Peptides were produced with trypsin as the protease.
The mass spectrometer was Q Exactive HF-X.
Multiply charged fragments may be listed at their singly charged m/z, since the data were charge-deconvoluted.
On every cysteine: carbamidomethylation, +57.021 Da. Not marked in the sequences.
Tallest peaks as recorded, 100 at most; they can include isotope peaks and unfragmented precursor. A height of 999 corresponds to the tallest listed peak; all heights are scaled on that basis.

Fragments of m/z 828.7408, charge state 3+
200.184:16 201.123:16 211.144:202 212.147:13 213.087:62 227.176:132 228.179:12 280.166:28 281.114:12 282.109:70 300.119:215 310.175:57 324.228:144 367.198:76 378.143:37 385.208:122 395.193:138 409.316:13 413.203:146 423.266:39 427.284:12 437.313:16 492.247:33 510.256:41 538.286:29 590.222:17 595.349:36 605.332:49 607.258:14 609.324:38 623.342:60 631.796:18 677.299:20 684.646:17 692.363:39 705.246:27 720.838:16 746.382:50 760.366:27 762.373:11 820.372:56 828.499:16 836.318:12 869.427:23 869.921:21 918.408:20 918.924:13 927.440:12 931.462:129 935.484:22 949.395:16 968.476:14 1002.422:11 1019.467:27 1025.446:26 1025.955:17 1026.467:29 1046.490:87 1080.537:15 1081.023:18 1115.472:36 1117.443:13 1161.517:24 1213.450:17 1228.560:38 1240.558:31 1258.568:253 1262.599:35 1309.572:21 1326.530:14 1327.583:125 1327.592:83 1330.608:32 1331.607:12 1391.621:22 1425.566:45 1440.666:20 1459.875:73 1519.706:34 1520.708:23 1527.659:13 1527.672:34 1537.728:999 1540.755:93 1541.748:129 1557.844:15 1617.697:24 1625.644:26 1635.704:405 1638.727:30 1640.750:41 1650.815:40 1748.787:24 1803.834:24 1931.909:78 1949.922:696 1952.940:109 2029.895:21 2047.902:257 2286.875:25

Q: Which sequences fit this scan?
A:
  LLPIPDSLPIS(ph)PDDGQHADIYK (high)

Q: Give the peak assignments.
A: y2 310.175; y4 538.286; y5 609.324; y6 746.382; y8 931.462; y9 1046.490; y10 1161.517; y11 1258.568; y12 1425.566; y14 1635.704; y15 1748.787; y16++ 918.408; y18 2047.902; b2 227.176; b3 324.228; b4 437.313; y11-H2O 1240.558; y12-H3PO4 1327.592; y13-H3PO4 1440.666; y13-H3PO4++ 720.838; y14-H3PO4 1537.728; y14-H2O 1617.697; y15-H3PO4 1650.815; y16-H3PO4++ 869.427; y18-H3PO4 1949.922; y18-H2O 2029.895; y20-H3PO4++ 1080.537; a4 409.316; internal-SL 201.123; internal-LP 211.144; internal-PD 213.087; internal-PDS-H2O 282.109; internal-PDS 300.119; internal-PIS(ph) 378.143; internal-IPDS 413.203; internal-PIPDS 510.256; internal-PIS(ph)PD 590.222; internal-PIPDSL 623.342; internal-PIS(ph)PDD 705.246; internal-LP isotope 212.147; b2 isotope 228.179; y16-H3PO4++ isotope 869.921

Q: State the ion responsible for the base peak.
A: The identity of the m/z 1537.728 peak is y14-H3PO4: the last 14 residues (PISPDDGQHADIYK), charge 1+ after loss of phosphoric acid.

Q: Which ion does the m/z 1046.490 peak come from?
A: m/z 1046.490 = y9; the last 9 residues (DGQHADIYK), charge 1+.